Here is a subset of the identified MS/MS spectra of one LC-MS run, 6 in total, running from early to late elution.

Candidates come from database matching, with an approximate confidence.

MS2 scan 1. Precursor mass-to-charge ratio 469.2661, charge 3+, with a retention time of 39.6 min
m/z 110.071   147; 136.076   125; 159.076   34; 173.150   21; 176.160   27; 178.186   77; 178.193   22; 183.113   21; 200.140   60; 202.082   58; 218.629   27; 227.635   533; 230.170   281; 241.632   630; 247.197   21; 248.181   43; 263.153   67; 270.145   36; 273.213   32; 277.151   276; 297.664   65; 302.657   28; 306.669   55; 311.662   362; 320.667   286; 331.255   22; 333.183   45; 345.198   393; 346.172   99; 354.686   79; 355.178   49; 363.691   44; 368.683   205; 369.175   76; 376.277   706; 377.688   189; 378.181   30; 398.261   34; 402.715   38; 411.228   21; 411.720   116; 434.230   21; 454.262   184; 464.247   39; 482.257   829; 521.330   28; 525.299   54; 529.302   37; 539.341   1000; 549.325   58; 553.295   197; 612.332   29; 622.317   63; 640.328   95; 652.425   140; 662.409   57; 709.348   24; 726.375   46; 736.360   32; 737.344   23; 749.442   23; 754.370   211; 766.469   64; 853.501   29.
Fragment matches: y1 376.277, y2 539.341, y3 652.425, y4 766.469, y5 853.501, b1 345.198, b2 482.257, b2²⁺ 241.632, b3 553.295, b3²⁺ 277.151, b4 640.328, b4²⁺ 320.667, b5 754.370, b5²⁺ 377.688, b6²⁺ 434.230, y2-H2O 521.330, y4-NH3 749.442, b2-H2O 464.247, b4-H2O 622.317, b4-H2O²⁺ 311.662, b5-H2O 736.360, b5-NH3 737.344, b5-H2O²⁺ 368.683, b5-NH3²⁺ 369.175, a2 454.262, a3 525.299, a4 612.332, a5 726.375, int. AS 159.076, int. SN 202.082, Imm-H 110.071, Imm-Y 136.076, intact tag 230.170
Potential peptides:
1) (+229.16)-DHASNIYK(+229.16): almost certain

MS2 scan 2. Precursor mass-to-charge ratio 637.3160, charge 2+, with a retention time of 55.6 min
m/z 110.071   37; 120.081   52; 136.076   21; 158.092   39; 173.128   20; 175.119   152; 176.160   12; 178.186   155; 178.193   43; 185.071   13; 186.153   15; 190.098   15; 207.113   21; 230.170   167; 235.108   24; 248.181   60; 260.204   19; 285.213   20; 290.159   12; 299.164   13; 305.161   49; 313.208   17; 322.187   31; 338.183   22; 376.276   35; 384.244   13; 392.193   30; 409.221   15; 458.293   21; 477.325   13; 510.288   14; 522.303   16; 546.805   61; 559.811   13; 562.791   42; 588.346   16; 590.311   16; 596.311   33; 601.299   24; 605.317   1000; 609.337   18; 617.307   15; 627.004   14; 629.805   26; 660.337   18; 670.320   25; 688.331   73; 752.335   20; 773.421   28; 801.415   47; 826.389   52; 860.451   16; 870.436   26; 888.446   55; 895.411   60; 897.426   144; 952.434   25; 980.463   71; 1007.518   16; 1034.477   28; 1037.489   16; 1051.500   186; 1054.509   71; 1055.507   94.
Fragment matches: y1 175.119, y2 322.187, y3 409.221, y4 522.303, y5 609.337, y7 826.389, y8 897.426, b5 752.335, b7 952.434, y1-NH3 158.092, y2-NH3 305.161, y3-NH3 392.193, b2-CH4SO 384.244, b4-CH4SO 601.299, b5-CH4SO 688.331, b6-CH4SO 801.415, b7-CH4SO 888.446, prec-CH4SO²⁺ 605.317, Imm-F 120.081, intact tag 230.170
Potential peptides:
1) (+229.16)-M(+15.99)AGC(+57.02)SLSFR: almost certain

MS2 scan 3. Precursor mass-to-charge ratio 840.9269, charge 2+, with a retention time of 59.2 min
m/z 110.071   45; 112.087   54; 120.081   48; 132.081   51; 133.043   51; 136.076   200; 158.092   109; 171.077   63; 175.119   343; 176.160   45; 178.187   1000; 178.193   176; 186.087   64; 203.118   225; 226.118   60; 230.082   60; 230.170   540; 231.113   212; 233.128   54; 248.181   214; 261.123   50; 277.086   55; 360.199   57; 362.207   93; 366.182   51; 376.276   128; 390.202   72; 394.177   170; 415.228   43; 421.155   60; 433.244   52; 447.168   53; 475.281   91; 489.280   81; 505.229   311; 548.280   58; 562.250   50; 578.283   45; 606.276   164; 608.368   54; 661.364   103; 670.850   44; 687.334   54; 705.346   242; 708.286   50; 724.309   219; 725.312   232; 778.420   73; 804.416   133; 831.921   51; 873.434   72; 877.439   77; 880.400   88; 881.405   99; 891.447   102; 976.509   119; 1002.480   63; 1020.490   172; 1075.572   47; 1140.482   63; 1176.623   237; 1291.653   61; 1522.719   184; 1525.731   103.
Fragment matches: y1 175.119, y3 360.199, y5 548.280, y6 661.364, y8 877.439, y9 976.509, y10 1075.572, y11 1176.623, y12 1291.653, b1 390.202, b2 505.229, b3 606.276, b4 705.346, b5 804.416, b6 891.447, b7 1020.490, y1-NH3 158.092, b4-H2O 687.334, b6-H2O 873.434, b7-H2O 1002.480, a1 362.207, a3 578.283, prec-H2O²⁺ 831.921, Imm-R-NH3 112.087, Imm-C(cam) 133.043, intact tag 230.170
Potential peptides:
1) (+229.16)-C(+57.02)DTVVSEISTGQR: almost certain

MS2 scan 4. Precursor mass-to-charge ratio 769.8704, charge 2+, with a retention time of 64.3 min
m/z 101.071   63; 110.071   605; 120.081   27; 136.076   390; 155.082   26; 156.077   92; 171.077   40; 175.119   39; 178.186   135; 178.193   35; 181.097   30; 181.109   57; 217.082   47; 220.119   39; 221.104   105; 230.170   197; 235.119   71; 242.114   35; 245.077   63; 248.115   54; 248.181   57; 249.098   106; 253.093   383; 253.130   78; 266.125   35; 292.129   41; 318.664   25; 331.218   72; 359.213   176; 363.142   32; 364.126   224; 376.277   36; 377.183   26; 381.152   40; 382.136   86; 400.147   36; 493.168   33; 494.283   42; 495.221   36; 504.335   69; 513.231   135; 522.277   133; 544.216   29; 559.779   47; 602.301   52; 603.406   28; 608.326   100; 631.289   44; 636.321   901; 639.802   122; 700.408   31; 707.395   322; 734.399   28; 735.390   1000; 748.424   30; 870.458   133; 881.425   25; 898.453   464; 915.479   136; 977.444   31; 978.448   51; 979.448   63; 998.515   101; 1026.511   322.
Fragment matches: y4 513.231, b1 359.213, b2 522.277, b3 636.321, b4 735.390, b5 898.453, b6 1026.511, b8²⁺ 639.802, y4-H2O 495.221, b5-NH3 881.425, b8-NH3²⁺ 631.289, a1 331.218, a2 494.283, a3 608.326, a4 707.395, a5 870.458, a6 998.515, int. DE-CO 217.082, int. DE 245.077, int. HD 253.093, int. QH 266.125, int. YQ 292.129, int. HDE-H2O 364.126, int. YNV 377.183, int. QHD 381.152, int. HDE 382.136, int. YQHD 544.216, Imm-Q 101.071, Imm-H 110.071, Imm-Y 136.076, intact tag 230.170
Potential peptides:
1) (+229.16)-EYNVYQHDEL: almost certain

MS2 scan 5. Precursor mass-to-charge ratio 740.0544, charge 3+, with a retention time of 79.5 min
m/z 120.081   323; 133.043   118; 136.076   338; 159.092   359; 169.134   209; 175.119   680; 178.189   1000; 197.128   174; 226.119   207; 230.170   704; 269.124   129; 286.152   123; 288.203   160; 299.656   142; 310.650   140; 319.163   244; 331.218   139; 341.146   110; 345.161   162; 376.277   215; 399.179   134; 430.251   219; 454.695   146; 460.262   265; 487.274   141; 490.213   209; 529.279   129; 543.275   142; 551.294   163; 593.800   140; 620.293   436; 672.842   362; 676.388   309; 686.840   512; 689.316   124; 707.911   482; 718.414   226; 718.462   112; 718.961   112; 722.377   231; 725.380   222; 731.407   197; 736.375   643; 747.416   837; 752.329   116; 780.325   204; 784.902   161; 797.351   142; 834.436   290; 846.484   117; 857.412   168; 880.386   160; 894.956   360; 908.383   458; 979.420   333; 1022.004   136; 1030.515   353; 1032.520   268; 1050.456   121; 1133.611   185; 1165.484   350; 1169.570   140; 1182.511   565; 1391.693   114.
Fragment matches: y1 175.119, y4 551.294, y6 747.416, y7 846.484, y9 1133.611, y11 1391.693, y15²⁺ 894.956, b2 430.251, b3 487.274, b8²⁺ 543.275, b9²⁺ 593.800, b10²⁺ 686.840, b11²⁺ 736.375, b12²⁺ 784.902, b13²⁺ 834.436, y2-NH3 286.152, b9-NH3 1169.570, Imm-F 120.081, Imm-W 159.092, intact tag 230.170
Potential peptides:
1) (+229.16)-AEGPSREETWVPVFTQR: almost certain

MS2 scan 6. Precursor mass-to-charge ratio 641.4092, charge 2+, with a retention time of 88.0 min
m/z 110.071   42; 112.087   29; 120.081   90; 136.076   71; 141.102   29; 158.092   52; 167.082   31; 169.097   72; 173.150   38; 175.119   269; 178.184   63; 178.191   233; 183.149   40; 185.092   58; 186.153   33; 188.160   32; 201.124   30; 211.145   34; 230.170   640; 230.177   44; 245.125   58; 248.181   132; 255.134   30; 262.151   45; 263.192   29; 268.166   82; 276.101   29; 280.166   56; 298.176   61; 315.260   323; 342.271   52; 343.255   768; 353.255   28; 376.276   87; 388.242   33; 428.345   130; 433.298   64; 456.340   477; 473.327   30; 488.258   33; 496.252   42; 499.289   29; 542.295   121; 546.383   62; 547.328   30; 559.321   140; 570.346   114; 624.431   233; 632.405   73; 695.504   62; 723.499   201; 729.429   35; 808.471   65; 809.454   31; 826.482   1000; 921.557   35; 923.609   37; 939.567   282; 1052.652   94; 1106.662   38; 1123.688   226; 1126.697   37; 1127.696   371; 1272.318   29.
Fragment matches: y1 175.119, y2 262.151, y5 559.321, y5²⁺ 280.166, y7 729.429, y8 826.482, y9 939.567, b1 343.255, b2 456.340, b4 624.431, b5 723.499, y1-NH3 158.092, y2-NH3 245.125, y5-NH3 542.295, y8-H2O 808.471, y8-NH3 809.454, y9-H2O 921.557, a1 315.260, a2 428.345, a5 695.504, prec-H2O²⁺ 632.405, int. PA-CO 141.102, int. PS-H2O 167.082, int. PA 169.097, int. IP-CO 183.149, int. PS 185.092, int. SI 201.124, int. IP 211.145, int. PAV 268.166, int. PSI 298.176, Imm-R-NH3 112.087, intact tag 230.170
Potential peptides:
1) (+229.16)-LIPAVPSISR: almost certain

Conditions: Material from Homo sapiens was analysed. The sample was digested using trypsin. The mass spectrometer used was Q Exactive, with HCD as the fragmentation method.